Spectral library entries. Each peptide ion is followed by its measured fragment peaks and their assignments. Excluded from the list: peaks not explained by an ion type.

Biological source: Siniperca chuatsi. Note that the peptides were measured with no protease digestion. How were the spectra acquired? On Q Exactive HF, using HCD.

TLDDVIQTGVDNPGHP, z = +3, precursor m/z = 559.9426
101.071 27% imm Q; 110.072 34% imm H
116.071 10% y1; 187.144 100% a2
197.129 7% b2-H2O; 215.139 31% b2
235.120 6% y2-H2O; 253.130 10% y2
292.139 15% y3-H2O; 310.152 6% y3
330.129 26% int(DDV); 330.168 6% b3
344.145 6% int(LDD); 406.183 7% int(NPGH)
407.203 33% y4; 427.181 6% b4-H2O
443.216 11% int(LDDV); 445.191 13% b4
516.265 9% a5; 526.251 15% b5-H2O
544.262 19% b5; 636.274 20% y6
657.351 6% b6; 735.337 6% y7
792.362 11% y8; 893.409 10% y9
Certainty: very high, 99%